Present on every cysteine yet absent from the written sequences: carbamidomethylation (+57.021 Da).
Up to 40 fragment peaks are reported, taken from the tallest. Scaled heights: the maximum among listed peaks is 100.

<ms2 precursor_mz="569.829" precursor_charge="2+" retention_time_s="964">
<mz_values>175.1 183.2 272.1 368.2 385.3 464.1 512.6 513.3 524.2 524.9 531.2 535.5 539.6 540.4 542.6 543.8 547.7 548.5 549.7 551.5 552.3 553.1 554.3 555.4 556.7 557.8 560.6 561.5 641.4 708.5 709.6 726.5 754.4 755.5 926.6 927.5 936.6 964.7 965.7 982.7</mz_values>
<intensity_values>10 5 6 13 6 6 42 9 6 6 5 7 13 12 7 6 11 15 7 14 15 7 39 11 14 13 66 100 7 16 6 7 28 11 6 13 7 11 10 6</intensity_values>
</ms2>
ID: RCNPIIPLR, almost certain
Modifications: only the fixed ones
Molecular formula: C49H87N17O12S
Share of listed intensity explained: 32%
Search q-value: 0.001
Measured neutral mass: 1137.643 Da
What each peak is:
175.1 → y1
385.3 → y3
708.5 → y6
982.7 → y8
641.4 → b5
754.4 → b6
964.7 → b8
368.2 → y3-NH3
726.5 → a6
936.6 → a8
560.6 → precursor-H2O 2+
709.6 → y6 13C
755.5 → b6 13C

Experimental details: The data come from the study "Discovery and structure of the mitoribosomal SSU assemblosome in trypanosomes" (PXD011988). The biological source of the sample is Trypanosoma brucei brucei TREU927. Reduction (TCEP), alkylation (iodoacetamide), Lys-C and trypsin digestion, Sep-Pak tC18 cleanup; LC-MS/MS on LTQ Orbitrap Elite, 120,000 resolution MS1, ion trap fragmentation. The sample: strain: TREU927; material: affinity-purified mitoribosomal small subunit assembly intermediate. Proteolysis was carried out with trypsin. These spectra were measured on LTQ Orbitrap Elite. MS2 resolution: low (0.5 m/z tolerance).